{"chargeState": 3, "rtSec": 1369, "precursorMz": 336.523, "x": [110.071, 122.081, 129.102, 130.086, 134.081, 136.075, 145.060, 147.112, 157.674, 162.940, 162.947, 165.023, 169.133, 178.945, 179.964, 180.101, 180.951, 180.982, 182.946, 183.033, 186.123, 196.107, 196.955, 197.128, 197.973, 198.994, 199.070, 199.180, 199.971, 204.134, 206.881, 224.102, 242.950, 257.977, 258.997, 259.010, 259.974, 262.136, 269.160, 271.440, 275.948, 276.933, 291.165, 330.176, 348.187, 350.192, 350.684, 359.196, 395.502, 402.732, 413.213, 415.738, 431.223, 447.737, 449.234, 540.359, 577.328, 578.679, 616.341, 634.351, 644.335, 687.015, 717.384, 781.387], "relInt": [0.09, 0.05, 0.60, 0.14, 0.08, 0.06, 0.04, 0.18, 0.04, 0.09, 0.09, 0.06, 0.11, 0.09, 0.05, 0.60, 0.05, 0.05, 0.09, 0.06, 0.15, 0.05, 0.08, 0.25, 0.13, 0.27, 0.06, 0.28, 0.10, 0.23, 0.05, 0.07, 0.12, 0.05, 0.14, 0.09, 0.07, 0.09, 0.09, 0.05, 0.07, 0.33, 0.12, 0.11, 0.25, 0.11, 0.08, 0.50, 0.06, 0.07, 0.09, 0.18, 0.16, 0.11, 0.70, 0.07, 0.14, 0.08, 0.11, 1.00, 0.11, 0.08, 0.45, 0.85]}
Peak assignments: y1 147.11, y2 204.13, y3 291.17, y4 348.19, y5 449.23, y6 577.33, y7 634.35, y8 781.39, y9++ 447.74, b7++ 359.20, b9++ 431.22, y1-H2O 129.10, y1-NH3 130.09, y2-H2O 186.12, y4-H2O 330.18, y7-H2O 616.34, y8-CH4SO 717.38, y9-CH4SO++ 415.74, b7-H2O++ 350.19, b7-NH3++ 350.68, a2 199.18, internal GS 145.06
Call: ILM[Oxidation]GKTGSGK (confidence 99%)
Modified residues: oxidation on M3; Chemical formula: C42H78N12O14S; Theoretical neutral mass: 1006.5481 Da; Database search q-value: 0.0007; Protein match: GTPase IMAP family member 6 (GIMAP6, Q6P9H5); Neutral mass: 1006.547 Da

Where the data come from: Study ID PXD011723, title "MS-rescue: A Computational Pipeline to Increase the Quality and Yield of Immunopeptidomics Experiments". Sample: Homo sapiens. Data were acquired on peptides that had not been treated with a protease. The spectra were recorded on Orbitrap Fusion Lumos.